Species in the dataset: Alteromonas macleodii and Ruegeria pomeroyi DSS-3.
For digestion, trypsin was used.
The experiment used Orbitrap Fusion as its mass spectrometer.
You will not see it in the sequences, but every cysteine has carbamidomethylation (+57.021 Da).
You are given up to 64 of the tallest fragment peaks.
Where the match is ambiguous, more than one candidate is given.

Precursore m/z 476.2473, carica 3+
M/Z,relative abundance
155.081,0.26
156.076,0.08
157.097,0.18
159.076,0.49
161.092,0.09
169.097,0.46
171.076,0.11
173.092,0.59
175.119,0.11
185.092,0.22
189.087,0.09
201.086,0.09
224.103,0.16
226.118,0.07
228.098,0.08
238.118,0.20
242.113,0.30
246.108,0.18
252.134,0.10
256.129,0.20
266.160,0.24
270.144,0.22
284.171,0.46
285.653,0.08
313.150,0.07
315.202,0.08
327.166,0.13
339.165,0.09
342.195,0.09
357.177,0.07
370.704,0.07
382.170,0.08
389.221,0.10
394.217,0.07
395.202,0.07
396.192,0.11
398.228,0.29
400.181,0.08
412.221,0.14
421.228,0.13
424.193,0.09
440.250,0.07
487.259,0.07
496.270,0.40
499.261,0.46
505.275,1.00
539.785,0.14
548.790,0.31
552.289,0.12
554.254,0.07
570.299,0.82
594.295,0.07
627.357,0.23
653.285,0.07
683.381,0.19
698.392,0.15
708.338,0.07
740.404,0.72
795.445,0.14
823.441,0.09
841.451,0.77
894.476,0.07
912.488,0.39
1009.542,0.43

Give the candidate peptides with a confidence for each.
ATSASPATGLASQHK
ID confidence: secure

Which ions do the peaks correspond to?
b2-H2O 155.081
internal SP-CO 157.097
internal SA 159.076
internal TS-CO 161.092
internal PA 169.097
internal TS-H2O 171.076
b2 173.092
internal SP 185.092
internal TS 189.087
internal SAS-H2O 228.098
internal ASP-H2O 238.118
b3-H2O 242.113
internal SAS 246.108
internal PAT-H2O 252.134
internal ASP 256.129
y2-H2O 266.160
internal PAT 270.144
y2 284.171
y5 2+ 285.653
b4-H2O 313.150
internal ASPA 327.166
y6 2+ 342.195
internal SPAT 357.177
y7 2+ 370.704
y3-H2O 394.217
y3-NH3 395.202
b5-H2O 400.181
y8-H2O 2+ 412.221
y8 2+ 421.228
internal ASQH 424.193
internal PATGL 440.250
y10-H2O 2+ 496.270
y4 499.261
y10 2+ 505.275
y11-H2O 2+ 539.785
y11 2+ 548.790
y5-H2O 552.289
y5 570.299
y6 683.381
y7 740.404
y8-H2O 823.441
y8 841.451
y9-H2O 894.476
y9 912.488
y10 1009.542

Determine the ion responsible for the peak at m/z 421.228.
You are looking at y8 2+ at m/z 421.228, which corresponds to the last 8 residues (TGLASQHK), charge 2+.

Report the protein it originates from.
2-oxoglutarate dehydrogenase E1 component (sucA, Q5LXC7, Ruegeria pomeroyi), residues 955 to 969.